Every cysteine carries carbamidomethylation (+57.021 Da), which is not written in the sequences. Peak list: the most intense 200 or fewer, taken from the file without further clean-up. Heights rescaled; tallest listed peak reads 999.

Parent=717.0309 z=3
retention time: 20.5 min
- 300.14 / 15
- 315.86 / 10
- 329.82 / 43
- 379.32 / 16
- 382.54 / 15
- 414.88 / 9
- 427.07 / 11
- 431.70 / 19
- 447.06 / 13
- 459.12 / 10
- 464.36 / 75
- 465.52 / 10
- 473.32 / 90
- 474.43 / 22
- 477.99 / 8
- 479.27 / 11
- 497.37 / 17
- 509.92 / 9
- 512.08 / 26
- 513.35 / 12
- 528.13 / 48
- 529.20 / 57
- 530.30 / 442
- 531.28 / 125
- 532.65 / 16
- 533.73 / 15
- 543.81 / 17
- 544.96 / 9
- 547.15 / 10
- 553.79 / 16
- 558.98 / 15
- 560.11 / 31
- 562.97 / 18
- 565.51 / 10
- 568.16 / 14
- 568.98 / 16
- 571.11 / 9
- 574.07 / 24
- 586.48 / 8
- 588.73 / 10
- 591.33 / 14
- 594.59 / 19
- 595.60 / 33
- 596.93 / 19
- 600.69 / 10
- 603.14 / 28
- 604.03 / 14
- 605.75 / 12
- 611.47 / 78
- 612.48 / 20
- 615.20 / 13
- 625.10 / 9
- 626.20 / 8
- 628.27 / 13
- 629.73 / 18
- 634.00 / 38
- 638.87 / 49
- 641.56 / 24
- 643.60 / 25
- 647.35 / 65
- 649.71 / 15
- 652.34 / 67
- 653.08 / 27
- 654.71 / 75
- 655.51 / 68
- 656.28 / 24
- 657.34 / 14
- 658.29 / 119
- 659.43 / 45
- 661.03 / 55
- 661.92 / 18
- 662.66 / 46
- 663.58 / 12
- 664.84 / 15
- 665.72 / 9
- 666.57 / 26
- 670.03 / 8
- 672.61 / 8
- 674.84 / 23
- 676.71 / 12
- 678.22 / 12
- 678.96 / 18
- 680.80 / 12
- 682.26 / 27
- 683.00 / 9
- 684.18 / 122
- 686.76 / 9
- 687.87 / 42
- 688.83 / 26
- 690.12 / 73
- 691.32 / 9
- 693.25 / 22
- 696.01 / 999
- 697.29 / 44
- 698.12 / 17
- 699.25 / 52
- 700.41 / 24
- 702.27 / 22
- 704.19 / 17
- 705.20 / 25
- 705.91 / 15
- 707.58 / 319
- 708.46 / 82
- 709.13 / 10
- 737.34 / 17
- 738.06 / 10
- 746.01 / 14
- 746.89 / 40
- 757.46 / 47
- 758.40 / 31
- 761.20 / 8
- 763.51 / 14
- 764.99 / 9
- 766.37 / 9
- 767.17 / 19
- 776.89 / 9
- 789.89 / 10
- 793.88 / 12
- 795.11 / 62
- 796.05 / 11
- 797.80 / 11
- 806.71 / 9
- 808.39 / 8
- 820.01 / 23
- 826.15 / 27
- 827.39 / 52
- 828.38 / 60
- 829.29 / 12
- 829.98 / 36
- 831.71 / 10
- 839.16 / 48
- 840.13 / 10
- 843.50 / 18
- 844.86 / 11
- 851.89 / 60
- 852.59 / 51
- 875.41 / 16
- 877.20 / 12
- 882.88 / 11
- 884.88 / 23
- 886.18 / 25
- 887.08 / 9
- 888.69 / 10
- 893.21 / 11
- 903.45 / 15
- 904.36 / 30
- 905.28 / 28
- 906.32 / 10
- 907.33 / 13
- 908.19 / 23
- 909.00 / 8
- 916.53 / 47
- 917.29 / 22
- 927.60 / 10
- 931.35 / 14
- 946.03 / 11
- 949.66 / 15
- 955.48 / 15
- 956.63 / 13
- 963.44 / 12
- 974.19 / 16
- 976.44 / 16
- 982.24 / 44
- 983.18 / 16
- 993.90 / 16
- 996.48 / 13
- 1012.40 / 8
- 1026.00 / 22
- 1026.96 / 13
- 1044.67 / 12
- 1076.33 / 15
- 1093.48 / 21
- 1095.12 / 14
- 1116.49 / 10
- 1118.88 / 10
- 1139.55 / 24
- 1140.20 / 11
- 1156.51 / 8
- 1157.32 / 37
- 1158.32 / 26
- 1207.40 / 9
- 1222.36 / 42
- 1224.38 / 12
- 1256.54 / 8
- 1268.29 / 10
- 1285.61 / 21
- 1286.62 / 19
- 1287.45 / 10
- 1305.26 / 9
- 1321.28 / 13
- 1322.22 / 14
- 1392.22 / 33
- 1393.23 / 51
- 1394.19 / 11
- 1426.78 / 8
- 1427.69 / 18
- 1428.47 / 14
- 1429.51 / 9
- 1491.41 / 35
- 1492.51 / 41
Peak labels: 473.32 [y5], 530.30 [y6 +G], 658.29 [y7 +K], 757.46 [y8 +V], 828.38 [y9 +A], 464.36 [y10(2+) +V], 795.11 [y16(2+)], 851.89 [y17(2+) +N], 1093.48 [b10], 684.18 [y20(3+) or y14-18(2+)], 474.43 [y5 iso1], 531.28 [y6 iso1], 659.43 [y7 iso1], 829.29 [y9 iso1]
Best hit: VSMENGM[Oxidation]KTVEVAVKGPGSGR (confidence 0.85) / VSM[Oxidation]ENGMKTVEVAVKGPGSGR (confidence 0.15)
The peaks do not settle the modification site.
Monoisotopic mass: 2148.0667 Da | Error: +1.9 ppm | Share of listed intensity explained: 20% | Cleavages seen: 9 of 20 | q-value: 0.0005 | Taxon: Trichococcus patagoniensis | Residues the ladder does not order: V1-E4, G6-V10, P17-R21

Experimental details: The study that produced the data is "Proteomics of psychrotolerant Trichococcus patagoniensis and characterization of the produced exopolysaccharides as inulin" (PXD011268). Organism: Trichococcus patagoniensis. Conditions of this sample: strain: DSM 18806T; material: cells; treatment: growth at 30 °C; extract: French press lysate, in-gel tryptic digest; fraction: gel slice d. Proteolysis: trypsin. Mass spectrometer LTQ Orbitrap, fragmentation CID. Fragment masses are of low resolution, good to about 0.5 m/z.